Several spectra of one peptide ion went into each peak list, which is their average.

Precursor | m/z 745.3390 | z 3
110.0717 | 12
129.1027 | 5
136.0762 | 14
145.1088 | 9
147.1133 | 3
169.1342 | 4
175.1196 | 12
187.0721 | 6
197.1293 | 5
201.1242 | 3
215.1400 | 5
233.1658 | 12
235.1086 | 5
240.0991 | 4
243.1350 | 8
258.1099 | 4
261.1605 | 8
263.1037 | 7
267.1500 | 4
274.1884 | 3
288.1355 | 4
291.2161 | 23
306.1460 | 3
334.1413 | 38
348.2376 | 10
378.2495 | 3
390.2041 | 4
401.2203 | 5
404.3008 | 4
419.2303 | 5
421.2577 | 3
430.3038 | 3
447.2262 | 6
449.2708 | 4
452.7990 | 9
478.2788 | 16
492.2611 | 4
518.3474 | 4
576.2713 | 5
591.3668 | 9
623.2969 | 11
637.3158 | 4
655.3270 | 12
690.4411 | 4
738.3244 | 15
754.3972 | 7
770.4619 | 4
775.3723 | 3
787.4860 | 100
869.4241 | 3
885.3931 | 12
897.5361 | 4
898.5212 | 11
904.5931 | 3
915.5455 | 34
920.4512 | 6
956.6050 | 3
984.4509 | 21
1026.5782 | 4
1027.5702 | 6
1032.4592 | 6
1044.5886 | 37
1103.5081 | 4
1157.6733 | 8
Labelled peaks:
291.22 y1
348.24 y2
623.30 y4
738.32 y5
885.39 y6
1032.46 y7
1103.51 y8
492.26 b3
655.33 b4
754.40 b5
869.42 b6
984.45 b7
274.19 y1-NH3
637.32 b4-H2O
920.45 b7-CH4SO
334.14 int. DFA
136.08 Imm-Y
145.11 whole tag
Putative peptide: (itraq4)-M(ox)VTYVDDFAFFDDC(cam)GK(itraq4)
Est. probability: 99%
Modified residues: an iTRAQ 4-plex tag on the N-terminus, oxidation on M1, carbamidomethylation on C14 and an iTRAQ 4-plex tag on K16 | Cleavages seen: 12 of 15 | Residues the ladder does not order: M1-T3, D13-C14

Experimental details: The specimen is from Plasmodium falciparum. These are HCD spectra.